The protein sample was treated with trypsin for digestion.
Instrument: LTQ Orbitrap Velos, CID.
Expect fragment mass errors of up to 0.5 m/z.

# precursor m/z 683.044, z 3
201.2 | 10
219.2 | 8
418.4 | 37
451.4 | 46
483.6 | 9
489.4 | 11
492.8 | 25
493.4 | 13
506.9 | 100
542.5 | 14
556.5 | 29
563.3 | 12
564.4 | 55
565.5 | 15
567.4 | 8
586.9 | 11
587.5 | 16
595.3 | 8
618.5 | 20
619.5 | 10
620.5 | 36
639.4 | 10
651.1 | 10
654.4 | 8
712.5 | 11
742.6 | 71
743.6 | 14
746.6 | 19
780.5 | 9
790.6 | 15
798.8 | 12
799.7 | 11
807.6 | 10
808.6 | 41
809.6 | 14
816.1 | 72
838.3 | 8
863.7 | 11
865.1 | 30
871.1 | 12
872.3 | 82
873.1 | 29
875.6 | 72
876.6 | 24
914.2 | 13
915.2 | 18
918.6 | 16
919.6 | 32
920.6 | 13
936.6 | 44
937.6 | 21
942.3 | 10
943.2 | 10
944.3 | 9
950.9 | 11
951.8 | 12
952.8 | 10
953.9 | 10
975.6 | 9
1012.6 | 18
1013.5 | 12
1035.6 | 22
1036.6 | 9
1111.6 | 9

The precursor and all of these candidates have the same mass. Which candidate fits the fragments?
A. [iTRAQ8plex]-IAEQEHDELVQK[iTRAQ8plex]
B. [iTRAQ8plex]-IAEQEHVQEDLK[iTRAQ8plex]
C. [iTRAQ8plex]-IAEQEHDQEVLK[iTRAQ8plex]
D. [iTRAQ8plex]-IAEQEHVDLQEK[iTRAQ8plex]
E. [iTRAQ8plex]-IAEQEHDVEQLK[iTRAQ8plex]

Select B ([iTRAQ8plex]-IAEQEHVQEDLK[iTRAQ8plex]). Matched b and y ions stand at 14 for A, 19 for B, 15 for C, 15 for D and 15 for E.

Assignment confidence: very strong, 99%
Fragment assignments: 418.4 = b1; 451.4 = y1; 489.4 = b2; 506.9 = b6(2+); 556.5 = b7(2+); 564.4 = y2; 565.5 = y2 13C; 586.9 = y7(2+); 618.5 = b3; 619.5 = b3 13C; 620.5 = b8(2+); 742.6 = b10(2+); 746.6 = b4; 808.6 = y4; 809.6 = y4 13C; 875.6 = b5; 876.6 = b5 13C; 918.6 = y5-H2O; 919.6 = y5-NH3; 920.6 = y5-NH3 13C; 936.6 = y5; 937.6 = y5 13C; 1012.6 = b6; 1013.5 = b6 13C; 1035.6 = y6; 1036.6 = y6 13C; 1111.6 = b7